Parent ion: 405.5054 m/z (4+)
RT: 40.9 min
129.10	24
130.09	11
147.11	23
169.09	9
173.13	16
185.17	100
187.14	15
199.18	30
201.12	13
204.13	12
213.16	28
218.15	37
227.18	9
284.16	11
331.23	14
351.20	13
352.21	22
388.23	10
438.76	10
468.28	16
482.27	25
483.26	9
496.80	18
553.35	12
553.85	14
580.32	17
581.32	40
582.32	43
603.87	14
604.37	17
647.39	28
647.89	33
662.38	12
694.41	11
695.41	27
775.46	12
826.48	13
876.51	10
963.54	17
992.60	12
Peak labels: 147.11 y1 | 218.15 y2 | 331.23 y3 | 992.60 y9 | 496.80 y9^2 | 553.35 y10^2 | 603.87 y11^2 | 647.39 y12^2 | 213.16 b2 | 129.10 y1-H2O | 130.09 y1-NH3 | 201.12 y2-NH3 | 185.17 a2 | 553.85 y10^2 iso1 | 604.37 y11^2 iso1 | 647.89 y12^2 iso1
Rank 1: LVLSTLTGRPIHIAK
Est. probability: 99%
Modified residues: none | Elemental formula: C74H131N21O19 | Calculated mass: 1617.9930 Da | Precursor mass error: -0.3 ppm | Intensity explained: 49% | Bond coverage: 8 of 14 | Source protein: 18S rRNA biogenesis protein RCL1 (FUG_LOCUS257776, A0A2H3GC74) | Residues: 21-35 | Species: Gibberella zeae

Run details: Sample source (organism): Fusarium graminearum. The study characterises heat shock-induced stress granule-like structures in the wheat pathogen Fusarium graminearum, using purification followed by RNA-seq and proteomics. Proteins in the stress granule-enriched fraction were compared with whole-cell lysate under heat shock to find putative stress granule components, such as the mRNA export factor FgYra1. The sample was digested using trypsin. Acquired on Q Exactive.